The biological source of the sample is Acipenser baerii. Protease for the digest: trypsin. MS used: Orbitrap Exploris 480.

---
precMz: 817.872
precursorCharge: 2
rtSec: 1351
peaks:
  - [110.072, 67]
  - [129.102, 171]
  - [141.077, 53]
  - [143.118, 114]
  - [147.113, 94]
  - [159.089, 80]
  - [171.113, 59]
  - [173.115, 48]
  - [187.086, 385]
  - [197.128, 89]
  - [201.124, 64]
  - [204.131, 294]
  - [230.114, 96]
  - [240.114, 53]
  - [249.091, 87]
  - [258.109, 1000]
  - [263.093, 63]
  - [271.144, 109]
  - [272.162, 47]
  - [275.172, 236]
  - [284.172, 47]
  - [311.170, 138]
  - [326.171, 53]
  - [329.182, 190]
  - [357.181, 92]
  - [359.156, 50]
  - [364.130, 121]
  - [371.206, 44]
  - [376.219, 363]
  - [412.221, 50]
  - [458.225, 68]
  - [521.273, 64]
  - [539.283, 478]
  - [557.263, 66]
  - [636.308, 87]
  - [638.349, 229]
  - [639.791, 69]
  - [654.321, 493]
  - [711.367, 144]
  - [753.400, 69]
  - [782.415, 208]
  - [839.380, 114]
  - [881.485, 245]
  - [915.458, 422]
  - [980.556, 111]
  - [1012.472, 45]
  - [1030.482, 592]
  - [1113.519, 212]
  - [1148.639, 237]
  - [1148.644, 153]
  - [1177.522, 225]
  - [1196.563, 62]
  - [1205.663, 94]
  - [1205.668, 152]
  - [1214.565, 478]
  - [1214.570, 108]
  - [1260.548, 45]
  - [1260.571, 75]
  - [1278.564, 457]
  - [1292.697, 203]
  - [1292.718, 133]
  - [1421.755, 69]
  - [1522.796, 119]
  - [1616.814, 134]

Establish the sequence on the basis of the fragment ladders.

From precursor m/z 817.872 and charge 2+, the neutral mass comes to 1633.729 Da.

The y series goes from the C-terminus, and its starting value is water plus a proton (19.018):
y1 147.113: +128.095 = K
y2 204.131: +57.018 = G
y3 275.172: +71.041 = A
y4 376.219: +101.047 = T
y5 539.283: +163.064 = Y
y6 638.349: +99.066 = V
y ion 915.458: +277.109 = maybe C(+45.99) + K, or N + Y; order not shown
y ion 1030.482: +115.024 = D
y ion 1177.522: +147.040 = M(+15.99)
y ion 1278.564: +101.042 = T
Spacing between the final y ion and MH+: 356.17 = a gap, not read here

b ladder, read from the N-terminal end, beginning with a proton (1.007):
b ion 258.109: +257.102 = maybe A + W, or E + Q; order not shown
b ion 357.181: +99.072 = V
b ion 458.225: +101.044 = T

Together the steps give {257.102}VTM(+15.99)D{277.109}VYTAGK, with each open stretch written as its mass.

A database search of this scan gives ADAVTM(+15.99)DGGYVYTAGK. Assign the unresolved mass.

- ADA: calculated 257.101, observed 257.102
- GGY: calculated 277.106, observed 277.109
Total: 1633.729 Da calculated, 1633.729 Da from the precursor.

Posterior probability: 99%
Assignments:
  147.113 y1
  204.131 y2
  275.172 y3
  376.219 y4
  539.283 y5
  638.349 y6
  915.458 y9
  1030.482 y10
  1177.522 y11
  1278.564 y12
  639.791 y12^2
  258.109 b3
  357.181 b4
  458.225 b5
  129.102 y1-H2O
  521.273 y5-H2O
  1012.472 y10-H2O
  1113.519 y11-CH4SO
  1214.570 y12-CH4SO
  1260.548 y12-H2O
  230.114 a3
  329.182 a4
  143.118 int. AV-CO
  171.113 int. AV
  201.124 int. VT
  249.091 int. TM(+15.99)
  272.162 int. AVT